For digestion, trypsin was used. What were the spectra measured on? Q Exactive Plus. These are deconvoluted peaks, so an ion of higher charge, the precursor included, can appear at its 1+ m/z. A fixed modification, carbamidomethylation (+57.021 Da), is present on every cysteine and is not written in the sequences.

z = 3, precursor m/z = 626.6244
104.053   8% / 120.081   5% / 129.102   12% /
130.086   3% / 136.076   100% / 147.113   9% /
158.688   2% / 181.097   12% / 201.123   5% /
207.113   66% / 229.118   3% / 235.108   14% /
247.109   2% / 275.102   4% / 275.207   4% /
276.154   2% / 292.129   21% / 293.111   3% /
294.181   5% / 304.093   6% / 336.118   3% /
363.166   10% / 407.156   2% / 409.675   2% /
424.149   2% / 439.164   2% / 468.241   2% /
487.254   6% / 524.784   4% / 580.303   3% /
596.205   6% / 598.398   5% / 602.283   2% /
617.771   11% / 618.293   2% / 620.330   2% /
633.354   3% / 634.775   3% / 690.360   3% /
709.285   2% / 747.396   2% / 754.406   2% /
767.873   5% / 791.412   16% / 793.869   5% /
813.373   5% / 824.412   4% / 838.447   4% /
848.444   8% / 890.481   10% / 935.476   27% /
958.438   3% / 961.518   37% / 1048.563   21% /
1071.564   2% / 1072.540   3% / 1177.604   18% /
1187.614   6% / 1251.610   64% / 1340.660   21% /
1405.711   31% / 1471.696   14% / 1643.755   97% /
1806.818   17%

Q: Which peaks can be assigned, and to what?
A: y(1) +K at 147.11, y(2) +K at 275.21, y(5) +TQE at 633.35, y(6) +N at 747.40, y(7) +T at 848.44, y(8) +S at 935.48, y(8)++ at 468.24, y(9) +L at 1048.56, y(9)++ at 524.78, y(10) +E at 1177.60, y(11) +Y at 1340.66, y(12) +M at 1471.70, y(13)++ +D at 793.87, y(14) +G at 1643.76, y(15) +Y at 1806.82, b(2) +AY at 235.11, b(3) +G at 292.13, b(4) +D at 407.16, y(1)-H2O at 129.10, y(1)-NH3 at 130.09, y(10)-H2O++ at 580.30, y(14)-H2O++ at 813.37, a(2) at 207.11, int LS at 201.12, int YE-H2O at 275.10, int YE at 293.11, int GDM at 304.09, int YGD at 336.12, int MYE at 424.15, imm M at 104.05, imm Y at 136.08

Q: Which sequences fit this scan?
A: AYGDMYELSTNTQEKK
Match confidence: 99%
Runners-up: none